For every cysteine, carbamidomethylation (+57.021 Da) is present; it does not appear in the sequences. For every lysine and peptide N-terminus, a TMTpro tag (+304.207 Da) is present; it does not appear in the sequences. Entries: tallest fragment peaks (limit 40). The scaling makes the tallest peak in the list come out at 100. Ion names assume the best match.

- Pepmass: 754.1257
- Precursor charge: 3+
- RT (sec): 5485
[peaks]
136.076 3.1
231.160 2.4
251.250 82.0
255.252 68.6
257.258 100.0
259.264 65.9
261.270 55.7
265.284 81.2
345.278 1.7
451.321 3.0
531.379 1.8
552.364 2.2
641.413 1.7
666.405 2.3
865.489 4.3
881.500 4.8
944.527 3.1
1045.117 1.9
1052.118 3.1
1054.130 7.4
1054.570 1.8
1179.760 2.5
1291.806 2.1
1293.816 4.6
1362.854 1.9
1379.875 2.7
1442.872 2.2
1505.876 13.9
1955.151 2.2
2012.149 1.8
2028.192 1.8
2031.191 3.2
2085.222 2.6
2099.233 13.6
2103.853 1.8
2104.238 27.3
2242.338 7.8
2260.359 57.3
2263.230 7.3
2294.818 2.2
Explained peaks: y1 451.32, y2 552.36, y3 666.41, y5 881.50, y10²⁺ 865.49, b2 531.38, b5 1179.76, b7 1379.88, b7-NH3 1362.85, parent 2260.36
Proposed sequence: LLDKTTVSQNTK
Chance of being right: 0.90
Could also be: -
Modifications: only the fixed ones
Molecular formula: C81[13C]21H177N19[15N]6O30
Calculated monoisotopic mass: 2259.3620 Da
Error: -3.0 ppm
Intensity explained: 13%
Backbone bonds with an ion: 6 of 11
Protein: NADH-cytochrome b5 reductase (LOC100752211, G3H3L4)
Location: 51-62
Taxon: Cricetulus griseus

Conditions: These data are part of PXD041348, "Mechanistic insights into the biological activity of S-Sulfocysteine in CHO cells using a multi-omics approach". The sample was sourced from Cricetulus griseus. The sample: run type: fraction series; strain: CHO-K1 GS; material: cells; extract: tryptic peptides, high pH reversed-phase fraction; fraction: fraction 4. Digestion of the proteins employed trypsin. Measured on timsTOF Pro.